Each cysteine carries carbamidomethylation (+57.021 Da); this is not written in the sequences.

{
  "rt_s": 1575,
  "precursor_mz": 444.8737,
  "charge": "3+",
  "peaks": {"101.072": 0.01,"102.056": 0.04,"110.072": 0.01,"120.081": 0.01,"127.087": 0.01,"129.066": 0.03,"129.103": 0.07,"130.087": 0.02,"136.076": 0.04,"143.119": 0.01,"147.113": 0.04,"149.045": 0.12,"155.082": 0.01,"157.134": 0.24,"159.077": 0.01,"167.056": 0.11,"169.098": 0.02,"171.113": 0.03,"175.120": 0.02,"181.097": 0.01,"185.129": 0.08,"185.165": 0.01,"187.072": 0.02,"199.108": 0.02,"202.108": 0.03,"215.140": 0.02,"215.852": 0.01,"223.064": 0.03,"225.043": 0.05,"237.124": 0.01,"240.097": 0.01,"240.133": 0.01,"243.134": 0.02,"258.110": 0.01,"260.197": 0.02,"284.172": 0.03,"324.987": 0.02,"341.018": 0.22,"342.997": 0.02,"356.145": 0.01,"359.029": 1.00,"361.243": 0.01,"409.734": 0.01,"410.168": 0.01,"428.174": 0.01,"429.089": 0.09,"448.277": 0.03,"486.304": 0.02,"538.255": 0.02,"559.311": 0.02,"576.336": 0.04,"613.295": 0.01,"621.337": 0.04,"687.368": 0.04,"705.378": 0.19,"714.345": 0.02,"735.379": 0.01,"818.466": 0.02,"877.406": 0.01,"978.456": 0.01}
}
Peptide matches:
1) AGEPTYTDVDHK 90%
Molecular formula: C57H85N15O22
Calculated mass: 1331.5994 Da
Backbone bonds with an ion: 8 of 11
Taxon: Ectocarpus siliculosus
Neutral mass: 1331.599 Da
Peaks accounted for: 101.072 (a2), 102.056 (imm E), 110.072 (imm H), 129.066 (b2), 129.103 (y1-H2O), 130.087 (y1-NH3), 136.076 (imm Y), 147.113 (y1), 240.097 (b3-H2O), 258.110 (b3), 284.172 (y2), 538.255 (y9²⁺), 613.295 (y5), 714.345 (y6), 877.406 (y7), 978.456 (y8)

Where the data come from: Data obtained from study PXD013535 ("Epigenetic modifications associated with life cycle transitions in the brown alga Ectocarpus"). Sample organism: Ectocarpus siliculosus. Histones acid-extracted from isolated nuclei, TCA-precipitated, separated on 14% SDS-PAGE; bands excised and digested with trypsin/LysC (or chymotrypsin, ArgC, elastase); nanoLC-MS/MS on Q Exactive HF-X or TripleTOF 6600, Mascot search. Experimental condition: strain: Ec32; material: histones from isolated nuclei; extract: acid-extracted histones, SDS-PAGE gel band, protease digest. Enzyme: trypsin. These are HCD spectra acquired on Q Exactive HF-X.